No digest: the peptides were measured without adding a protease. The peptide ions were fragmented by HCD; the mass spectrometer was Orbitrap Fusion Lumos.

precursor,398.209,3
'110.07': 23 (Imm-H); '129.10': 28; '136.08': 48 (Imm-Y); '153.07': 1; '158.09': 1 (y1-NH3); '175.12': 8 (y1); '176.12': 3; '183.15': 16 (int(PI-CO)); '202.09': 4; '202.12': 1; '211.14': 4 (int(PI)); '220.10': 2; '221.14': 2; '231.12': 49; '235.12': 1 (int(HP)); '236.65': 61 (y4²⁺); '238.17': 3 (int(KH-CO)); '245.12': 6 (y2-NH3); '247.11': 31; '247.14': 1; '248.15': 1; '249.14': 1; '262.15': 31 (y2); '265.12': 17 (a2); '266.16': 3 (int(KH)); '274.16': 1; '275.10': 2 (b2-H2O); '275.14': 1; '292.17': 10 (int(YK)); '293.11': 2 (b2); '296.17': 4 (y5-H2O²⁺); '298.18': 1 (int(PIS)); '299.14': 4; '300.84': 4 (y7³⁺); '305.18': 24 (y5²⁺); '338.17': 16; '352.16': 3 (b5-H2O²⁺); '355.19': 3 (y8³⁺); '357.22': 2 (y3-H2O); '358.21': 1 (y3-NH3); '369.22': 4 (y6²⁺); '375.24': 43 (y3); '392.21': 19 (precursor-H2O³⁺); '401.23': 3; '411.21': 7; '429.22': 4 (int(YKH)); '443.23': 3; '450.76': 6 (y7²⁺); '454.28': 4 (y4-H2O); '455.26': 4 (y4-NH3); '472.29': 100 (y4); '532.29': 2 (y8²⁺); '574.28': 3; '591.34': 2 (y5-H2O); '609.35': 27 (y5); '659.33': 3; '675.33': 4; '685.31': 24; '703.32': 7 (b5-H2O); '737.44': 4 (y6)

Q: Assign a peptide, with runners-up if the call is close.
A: EYYKHPISR [almost certain, 99%]